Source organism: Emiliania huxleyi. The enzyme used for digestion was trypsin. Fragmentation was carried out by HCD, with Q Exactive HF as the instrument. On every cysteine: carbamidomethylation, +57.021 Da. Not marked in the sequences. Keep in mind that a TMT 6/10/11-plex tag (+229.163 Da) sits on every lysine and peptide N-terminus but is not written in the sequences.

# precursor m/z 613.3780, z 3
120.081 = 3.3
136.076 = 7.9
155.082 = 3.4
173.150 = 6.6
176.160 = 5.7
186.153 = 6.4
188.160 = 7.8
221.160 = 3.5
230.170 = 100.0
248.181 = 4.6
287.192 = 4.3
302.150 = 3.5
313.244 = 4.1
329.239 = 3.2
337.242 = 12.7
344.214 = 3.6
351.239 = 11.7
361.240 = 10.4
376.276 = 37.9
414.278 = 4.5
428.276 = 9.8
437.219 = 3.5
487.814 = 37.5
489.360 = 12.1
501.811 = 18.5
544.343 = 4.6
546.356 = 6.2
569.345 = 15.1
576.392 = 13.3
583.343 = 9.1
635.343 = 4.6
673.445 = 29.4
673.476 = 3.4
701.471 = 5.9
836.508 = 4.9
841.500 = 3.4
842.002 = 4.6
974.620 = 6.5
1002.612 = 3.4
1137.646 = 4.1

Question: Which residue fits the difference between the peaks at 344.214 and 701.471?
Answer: The gap equals 357.257 and corresponds to lysine (K) with a TMT 6/10/11-plex tag, which has a residue mass of 357.258.

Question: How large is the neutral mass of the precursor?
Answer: 1837.112 Da, found by subtracting 1.00728 from the m/z and multiplying the difference by 3.

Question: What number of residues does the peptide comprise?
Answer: Its length is 11 residues.

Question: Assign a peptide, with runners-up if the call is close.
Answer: GGKPGFYPSLK
Match confidence: 99%

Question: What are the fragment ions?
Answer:
| m/z | ion |
|---|---|
| 230.170 | tag ion |
| 376.276 | y1 |
| 673.445 | y4 |
| 501.811 | b6^2 |
| 576.392 | y3 |
| 489.360 | y2 |
| 351.239 | b3^2 |
| 428.276 | b5^2 |
| 583.343 | b7^2 |
| 136.076 | Y immonium |
| 974.620 | a6 |
| 701.471 | b3 |
| 836.508 | y5 |
| 287.192 | b1 |
| 1137.646 | y8 |
| 344.214 | b2 |
| 302.150 | int. PGF |
| 155.082 | int. PG |
| 673.476 | a3 |
| 1002.612 | b6 |
| 120.081 | F immonium |

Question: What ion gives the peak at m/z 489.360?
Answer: m/z 489.360 is assigned as y2, that is, the last 2 residues (LK), charge 1+.

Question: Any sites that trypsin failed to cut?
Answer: None present.

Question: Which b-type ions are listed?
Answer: b1, b2, b3, b5, b6 and b7.

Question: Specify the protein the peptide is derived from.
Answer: Light harvesting protein (Lhcf20_1, R1DTF1), residues 164 to 174 (not unique: other genes encoding it, 2).